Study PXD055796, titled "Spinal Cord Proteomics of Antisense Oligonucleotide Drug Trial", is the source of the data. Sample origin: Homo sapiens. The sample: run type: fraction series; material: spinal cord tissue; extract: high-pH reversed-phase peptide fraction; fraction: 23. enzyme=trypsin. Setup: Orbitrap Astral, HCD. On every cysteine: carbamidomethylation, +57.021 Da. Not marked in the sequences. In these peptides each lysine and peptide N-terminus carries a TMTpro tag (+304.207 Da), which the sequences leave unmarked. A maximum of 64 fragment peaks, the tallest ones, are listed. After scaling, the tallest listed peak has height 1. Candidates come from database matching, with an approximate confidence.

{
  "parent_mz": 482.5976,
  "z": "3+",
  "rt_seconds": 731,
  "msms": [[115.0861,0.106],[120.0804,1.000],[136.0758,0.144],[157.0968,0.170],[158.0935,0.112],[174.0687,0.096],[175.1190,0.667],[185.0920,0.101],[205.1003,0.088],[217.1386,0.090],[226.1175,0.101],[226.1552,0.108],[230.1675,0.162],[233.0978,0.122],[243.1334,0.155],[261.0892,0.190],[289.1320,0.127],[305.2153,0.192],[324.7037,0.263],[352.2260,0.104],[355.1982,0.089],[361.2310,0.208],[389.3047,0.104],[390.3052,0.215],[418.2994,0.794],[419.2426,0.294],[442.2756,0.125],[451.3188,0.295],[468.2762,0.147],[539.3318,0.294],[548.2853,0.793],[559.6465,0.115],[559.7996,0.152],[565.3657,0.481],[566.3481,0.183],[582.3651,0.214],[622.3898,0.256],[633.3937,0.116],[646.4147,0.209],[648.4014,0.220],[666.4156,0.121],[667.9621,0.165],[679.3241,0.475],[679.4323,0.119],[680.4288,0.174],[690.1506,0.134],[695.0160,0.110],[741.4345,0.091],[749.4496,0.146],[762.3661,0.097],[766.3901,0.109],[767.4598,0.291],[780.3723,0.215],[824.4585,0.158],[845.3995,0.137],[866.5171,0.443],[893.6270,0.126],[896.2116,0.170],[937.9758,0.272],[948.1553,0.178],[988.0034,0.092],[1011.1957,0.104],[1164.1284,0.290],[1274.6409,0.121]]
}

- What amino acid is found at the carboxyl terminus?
  R, that is, arginine.

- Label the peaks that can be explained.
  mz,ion
175.1190,y1
419.2426,y3
548.2853,y4
679.3241,y5
780.3723,y6
418.2994,b1
565.3657,b2
666.4156,b3
767.4598,b4
158.0935,y1-NH3
289.1320,y2-NH3
762.3661,y6-H2O
648.4014,b3-H2O
749.4496,b4-H2O
390.3052,a1
243.1334,EL internal
261.0892,ME internal
120.0804,immonium F
305.2153,tag ion

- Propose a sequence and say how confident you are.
  LFTTMELMR
Confidence: firm
Runners-up: none in contention

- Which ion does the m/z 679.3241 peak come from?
  The peak at m/z 679.3241 comes from y5, that is, the last 5 residues (MELMR), charge 1+.

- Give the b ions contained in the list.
  b1, b2, b3 and b4.

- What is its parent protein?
  26S proteasome non-ATPase regulatory subunit 12 (PSMD12, O00232), residues 308 to 316.

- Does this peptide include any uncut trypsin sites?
  Missed sites: 0.